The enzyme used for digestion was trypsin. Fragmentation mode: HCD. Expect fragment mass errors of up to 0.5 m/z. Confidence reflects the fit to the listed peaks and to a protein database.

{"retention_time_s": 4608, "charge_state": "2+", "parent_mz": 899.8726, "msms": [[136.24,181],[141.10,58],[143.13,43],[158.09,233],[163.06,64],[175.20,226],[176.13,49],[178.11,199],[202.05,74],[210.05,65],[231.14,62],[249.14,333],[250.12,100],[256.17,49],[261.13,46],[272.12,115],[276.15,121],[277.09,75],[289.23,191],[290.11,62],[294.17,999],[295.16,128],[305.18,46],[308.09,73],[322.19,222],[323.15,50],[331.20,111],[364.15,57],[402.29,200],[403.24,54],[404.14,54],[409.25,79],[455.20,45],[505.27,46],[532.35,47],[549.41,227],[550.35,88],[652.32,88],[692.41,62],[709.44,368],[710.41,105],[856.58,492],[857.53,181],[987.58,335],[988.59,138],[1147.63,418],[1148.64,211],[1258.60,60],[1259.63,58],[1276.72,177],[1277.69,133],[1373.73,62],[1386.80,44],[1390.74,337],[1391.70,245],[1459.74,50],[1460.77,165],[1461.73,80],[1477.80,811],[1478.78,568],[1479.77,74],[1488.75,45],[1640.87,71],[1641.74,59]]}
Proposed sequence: [+57.0215]-TYSNEC[+57.0215]MFC[+57.0215]FLNR
ID confidence: moderate
Annotation: 136.24 = immonium Y | 175.20 = y1 | 289.23 = y2 | 294.17 = a2 | 305.18 = b2-NH3 | 322.19 = b2 | 402.29 = y3 | 403.24 = y3+i | 409.25 = b3 | 505.27 = b4-H2O | 532.35 = y4-NH3 | 549.41 = y4 | 550.35 = y4+i | 652.32 = b5 | 692.41 = y5-NH3 | 709.44 = y5 | 710.41 = y5+i | 856.58 = y6 | 857.53 = y6+i | 987.58 = y7 | 988.59 = y7+i | 1147.63 = y8 | 1148.64 = y8+i | 1258.60 = y9-H2O | 1276.72 = y9 | 1277.69 = y9+i | 1373.73 = y10-NH3 | 1390.74 = y10 | 1391.70 = y10+i | 1459.74 = y11-H2O | 1460.77 = y11-NH3 | 1461.73 = y11-NH3+i | 1477.80 = y11 | 1478.78 = y11+i | 1640.87 = y12 | 1641.74 = y12+i